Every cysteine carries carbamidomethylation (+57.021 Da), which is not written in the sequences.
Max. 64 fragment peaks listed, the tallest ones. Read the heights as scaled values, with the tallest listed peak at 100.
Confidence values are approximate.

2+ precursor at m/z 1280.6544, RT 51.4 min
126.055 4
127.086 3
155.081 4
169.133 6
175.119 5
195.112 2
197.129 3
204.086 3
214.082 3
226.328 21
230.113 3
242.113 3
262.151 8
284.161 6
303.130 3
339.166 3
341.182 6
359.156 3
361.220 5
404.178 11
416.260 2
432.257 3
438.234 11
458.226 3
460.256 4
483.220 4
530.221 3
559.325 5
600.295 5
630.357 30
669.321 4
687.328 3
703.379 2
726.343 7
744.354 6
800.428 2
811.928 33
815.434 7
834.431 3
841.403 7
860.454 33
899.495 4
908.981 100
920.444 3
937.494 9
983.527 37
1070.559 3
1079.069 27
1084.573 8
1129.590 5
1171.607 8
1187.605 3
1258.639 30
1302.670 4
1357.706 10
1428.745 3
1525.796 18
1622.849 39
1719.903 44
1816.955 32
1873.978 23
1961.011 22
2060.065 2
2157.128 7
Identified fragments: y19++ at 908.981; y18 at 1719.903; y17 at 1622.849; y10 at 983.527; y18++ at 860.454; y17++ at 811.928; y19 at 1816.955; y13 at 1258.639; y6 at 630.357; y23++ at 1079.069; y20 at 1873.978; y21 at 1961.011; y16 at 1525.796; internal PVSGP at 438.234; b5 at 404.178; y14 at 1357.706; y20++ at 937.494; y12 at 1171.607; y2 at 262.151; y11 at 1084.573; y23 at 2157.128; y8 at 815.434; b9-H2O at 726.343; b10 at 841.403; b9 at 744.354; internal PVSG at 341.182; internal PV-CO at 169.133; internal PVS at 284.161; y24++ at 1129.590; internal PPPPAV at 559.325; y1 at 175.119; y3 at 361.220; b7 at 600.295; internal GP at 155.081; b15 at 1302.670; b8-H2O at 669.321; b6-H2O at 483.220; internal PPPPA at 460.256; y15 at 1428.745; internal PV at 197.129; y4 at 432.257; internal GP-CO at 127.086; b3-H2O at 214.082; b11-H2O at 920.444; internal SGP at 242.113; y23-NH3++ at 1070.559; b8 at 687.328; b4 at 303.130; internal SGPP at 339.166; internal GAT at 230.113; internal PP at 195.112; y22 at 2060.065
Candidate: SSGATPVSGPPPPAVSSTPAGQPTAVSR - 0.99
Formula: C109H178N32O39
Backbone bonds with an ion: 21 of 27
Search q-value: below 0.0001
Organism: Rattus norvegicus
Order taken from the database: S1-A4, P19-A20, G21-Q22, P23-T24

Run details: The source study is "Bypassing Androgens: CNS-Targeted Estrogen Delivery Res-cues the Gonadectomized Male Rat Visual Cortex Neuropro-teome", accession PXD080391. Species: Rattus norvegicus. Sample details: strain: Brown Norway; material: visual cortex; treatment: orchiectomy. The digest was prepared with trypsin. Mass spectrometer: Orbitrap Exploris 480.